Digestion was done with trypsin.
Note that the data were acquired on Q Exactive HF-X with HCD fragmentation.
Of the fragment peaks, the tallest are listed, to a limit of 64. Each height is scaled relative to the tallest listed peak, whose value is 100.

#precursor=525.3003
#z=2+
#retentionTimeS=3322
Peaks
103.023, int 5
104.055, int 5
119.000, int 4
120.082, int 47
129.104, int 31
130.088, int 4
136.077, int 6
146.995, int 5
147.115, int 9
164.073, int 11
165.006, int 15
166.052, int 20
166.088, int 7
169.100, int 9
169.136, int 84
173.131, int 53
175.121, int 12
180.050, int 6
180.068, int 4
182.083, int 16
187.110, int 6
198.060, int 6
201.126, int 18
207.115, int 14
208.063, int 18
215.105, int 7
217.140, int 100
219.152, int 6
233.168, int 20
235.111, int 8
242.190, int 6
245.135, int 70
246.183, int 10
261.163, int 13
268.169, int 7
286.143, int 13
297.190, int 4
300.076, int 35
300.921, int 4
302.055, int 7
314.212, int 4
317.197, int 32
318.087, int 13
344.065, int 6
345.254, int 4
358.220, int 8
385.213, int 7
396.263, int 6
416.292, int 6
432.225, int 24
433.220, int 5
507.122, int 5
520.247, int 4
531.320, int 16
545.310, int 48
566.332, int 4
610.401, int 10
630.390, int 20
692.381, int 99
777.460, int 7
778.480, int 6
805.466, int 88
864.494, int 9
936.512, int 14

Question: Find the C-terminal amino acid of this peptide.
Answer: Arginine, R.

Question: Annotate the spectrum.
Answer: 175.121: y1+; 317.197: y3+; 432.225: y4+; 545.310: y5+; 692.381: y6+; 805.466: y7+; 936.512: y8+; 245.135: b2+; 358.220: b3+; 217.140: a2+; 233.168: int IF-CO; 261.163: int IF; 104.055: imm. M; 120.082: imm. F

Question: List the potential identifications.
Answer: LMIFIDAAR
Conf.: 99%
Likely also present: SIIKPAVSFVDAVVK (3+), giving 147.115: y1+; 201.126: b2+; 246.183: y2+; 314.212: b3+; 345.254: y3+; 416.292: y4+; 531.320: y5+; 610.401: b6+; 630.390: y6+; 777.460: y7+; 864.494: y8+